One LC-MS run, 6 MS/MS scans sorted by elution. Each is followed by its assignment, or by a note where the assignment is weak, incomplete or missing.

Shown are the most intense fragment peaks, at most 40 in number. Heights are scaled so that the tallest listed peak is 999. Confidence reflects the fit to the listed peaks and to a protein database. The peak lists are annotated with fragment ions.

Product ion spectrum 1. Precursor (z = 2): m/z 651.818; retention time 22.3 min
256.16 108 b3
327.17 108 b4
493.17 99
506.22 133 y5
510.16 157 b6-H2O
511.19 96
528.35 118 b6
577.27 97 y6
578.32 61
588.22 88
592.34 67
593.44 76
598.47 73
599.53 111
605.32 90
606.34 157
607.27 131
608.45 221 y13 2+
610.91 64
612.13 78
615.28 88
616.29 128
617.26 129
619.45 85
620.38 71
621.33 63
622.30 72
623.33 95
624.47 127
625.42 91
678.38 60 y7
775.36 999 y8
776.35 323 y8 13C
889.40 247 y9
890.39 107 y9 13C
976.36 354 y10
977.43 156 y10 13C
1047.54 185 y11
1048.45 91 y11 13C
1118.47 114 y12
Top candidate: SPAASNPTATSGNK (prob. 99%)
Mods: none | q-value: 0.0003 | Precursor neutral mass: 1301.621 Da | Residues the ladder does not order: T10-K14

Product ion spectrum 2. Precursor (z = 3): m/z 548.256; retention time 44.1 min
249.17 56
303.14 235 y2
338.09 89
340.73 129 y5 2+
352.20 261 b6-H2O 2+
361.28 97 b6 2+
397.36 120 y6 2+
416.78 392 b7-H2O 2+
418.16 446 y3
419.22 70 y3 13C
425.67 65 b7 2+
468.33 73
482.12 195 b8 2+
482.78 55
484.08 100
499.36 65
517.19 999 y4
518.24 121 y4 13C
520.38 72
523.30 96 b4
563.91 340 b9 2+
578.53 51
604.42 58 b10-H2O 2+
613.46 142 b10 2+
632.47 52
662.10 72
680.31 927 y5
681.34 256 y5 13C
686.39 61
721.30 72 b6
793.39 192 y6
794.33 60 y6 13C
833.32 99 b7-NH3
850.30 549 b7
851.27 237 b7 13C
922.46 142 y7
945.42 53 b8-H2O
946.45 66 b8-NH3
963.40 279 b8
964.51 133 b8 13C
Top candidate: FM[Oxidation]NNPTEIYVDQR (prob. 99%)
Mods: oxidation on M2 | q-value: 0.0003 | Protein's organism: Trypanosoma cruzi | Precursor neutral mass: 1641.746 Da | Residues the ladder does not order: F1-N4, P5-T6, Q12-R13

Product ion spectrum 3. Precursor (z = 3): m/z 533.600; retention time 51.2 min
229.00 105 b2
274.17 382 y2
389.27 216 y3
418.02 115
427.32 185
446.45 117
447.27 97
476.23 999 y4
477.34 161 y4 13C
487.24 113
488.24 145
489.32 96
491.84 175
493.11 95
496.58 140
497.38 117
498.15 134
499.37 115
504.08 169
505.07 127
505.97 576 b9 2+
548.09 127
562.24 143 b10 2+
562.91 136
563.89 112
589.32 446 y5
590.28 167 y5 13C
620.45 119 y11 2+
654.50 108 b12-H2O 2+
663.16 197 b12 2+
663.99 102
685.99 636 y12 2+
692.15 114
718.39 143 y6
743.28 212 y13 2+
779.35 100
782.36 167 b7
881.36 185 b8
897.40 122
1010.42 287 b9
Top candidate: LDMLHGDVELSDVR (prob. 99%)
Mods: none | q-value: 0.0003 | Precursor neutral mass: 1597.778 Da | Residues the ladder does not order: L4-D7, V13-R14

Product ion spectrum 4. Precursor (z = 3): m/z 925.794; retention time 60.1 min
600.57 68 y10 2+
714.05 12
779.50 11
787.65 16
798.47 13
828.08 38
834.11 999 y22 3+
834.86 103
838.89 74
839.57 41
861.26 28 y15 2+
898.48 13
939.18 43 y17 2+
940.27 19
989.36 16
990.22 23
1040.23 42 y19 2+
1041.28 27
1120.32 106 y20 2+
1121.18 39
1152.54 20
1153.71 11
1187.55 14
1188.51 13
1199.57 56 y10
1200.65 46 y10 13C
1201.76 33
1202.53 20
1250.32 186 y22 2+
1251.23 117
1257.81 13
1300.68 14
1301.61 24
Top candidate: YLPYC[Carbamidomethyl]TTGVFFGGIPEDENVKQLK (prob. 90%)
Mods: carbamidomethylation on C5 | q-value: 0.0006 | Protein's organism: Trypanosoma cruzi | Precursor neutral mass: 2774.360 Da | Residues the ladder does not order: Y1-L2, P3-Y4, G8-V9, F10-I14, P15-K24

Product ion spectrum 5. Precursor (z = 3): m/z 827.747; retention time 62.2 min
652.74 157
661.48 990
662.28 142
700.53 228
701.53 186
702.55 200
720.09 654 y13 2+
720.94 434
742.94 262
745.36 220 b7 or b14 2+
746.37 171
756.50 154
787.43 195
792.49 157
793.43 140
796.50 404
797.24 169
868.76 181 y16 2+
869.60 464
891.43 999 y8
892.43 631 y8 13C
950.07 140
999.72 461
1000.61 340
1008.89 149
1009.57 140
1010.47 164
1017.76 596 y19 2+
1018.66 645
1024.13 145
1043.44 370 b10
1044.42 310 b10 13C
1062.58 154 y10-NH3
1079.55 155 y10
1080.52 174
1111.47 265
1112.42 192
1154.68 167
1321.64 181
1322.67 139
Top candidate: MNAMPSILGQPVYSTPYNSVGVR (prob. 60%)
Precursor neutral mass: 2480.219 Da

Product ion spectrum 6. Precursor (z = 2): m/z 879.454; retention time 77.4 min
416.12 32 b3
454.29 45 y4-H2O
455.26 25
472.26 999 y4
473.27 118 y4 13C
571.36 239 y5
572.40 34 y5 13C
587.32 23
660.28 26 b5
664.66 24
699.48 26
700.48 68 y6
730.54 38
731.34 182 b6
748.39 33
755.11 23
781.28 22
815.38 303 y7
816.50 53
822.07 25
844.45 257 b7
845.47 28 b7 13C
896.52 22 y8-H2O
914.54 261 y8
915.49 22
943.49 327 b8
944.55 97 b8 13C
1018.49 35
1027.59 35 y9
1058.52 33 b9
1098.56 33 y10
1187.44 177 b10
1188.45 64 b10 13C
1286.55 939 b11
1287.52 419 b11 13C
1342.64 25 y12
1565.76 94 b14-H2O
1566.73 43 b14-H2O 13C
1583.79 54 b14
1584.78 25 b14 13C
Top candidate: [Acetyl]-M[Oxidation]IIEDAIVDEVPTVR (prob. 99%)
Mods: acetylation on the N-terminus and oxidation on M1 | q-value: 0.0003 | Precursor neutral mass: 1756.893 Da | Residues the ladder does not order: M1-I3, E4-D5, P12-V14

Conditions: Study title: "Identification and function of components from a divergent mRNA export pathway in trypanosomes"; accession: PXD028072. The specimen is from Trypanosoma cruzi Dm28c. Sample details: strain: Dm28c; treatment: pull-down bait TcSub2. Cleavage enzyme: trypsin. MS used: LTQ Orbitrap XL ETD. Fragments were measured at unit resolution, so match them within 0.5 m/z.